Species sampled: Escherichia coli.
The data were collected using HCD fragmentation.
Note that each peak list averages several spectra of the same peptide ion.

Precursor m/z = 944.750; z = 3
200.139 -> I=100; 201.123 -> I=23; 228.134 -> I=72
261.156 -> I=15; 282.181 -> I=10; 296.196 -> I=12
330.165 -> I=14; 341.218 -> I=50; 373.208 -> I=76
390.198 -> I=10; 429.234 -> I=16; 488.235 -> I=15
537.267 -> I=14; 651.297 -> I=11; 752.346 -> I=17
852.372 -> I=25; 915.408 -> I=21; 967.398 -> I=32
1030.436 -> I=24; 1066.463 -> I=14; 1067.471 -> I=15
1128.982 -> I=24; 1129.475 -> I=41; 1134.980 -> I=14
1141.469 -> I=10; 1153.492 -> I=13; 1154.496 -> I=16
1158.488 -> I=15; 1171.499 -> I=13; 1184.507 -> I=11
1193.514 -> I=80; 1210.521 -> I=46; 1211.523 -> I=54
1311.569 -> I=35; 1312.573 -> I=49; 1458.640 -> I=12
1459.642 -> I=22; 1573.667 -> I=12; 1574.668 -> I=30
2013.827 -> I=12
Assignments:
mz,ion
373.21,y(3) +PEK
488.24,y(4) +D
651.30,y(5) +Y
752.35,y(6) +T
915.41,y(7) +Y
1030.44,y(8) +D
1158.49,y(9) +Q
228.13,b(2) +NL
341.22,b(3) +I
1141.47,y(9)-NH3
200.14,a(2)
Proposed sequence: NLIPPT[+42.0106]M[+15.9949]WGYNDDVQDYTYDPEK (confidence 75%) / NLIPPT[+42.0106]MW[+15.9949]GYNDDVQDYTYDPEK (confidence 15%)
The peaks do not settle the modification site.
Species: Escherichia coli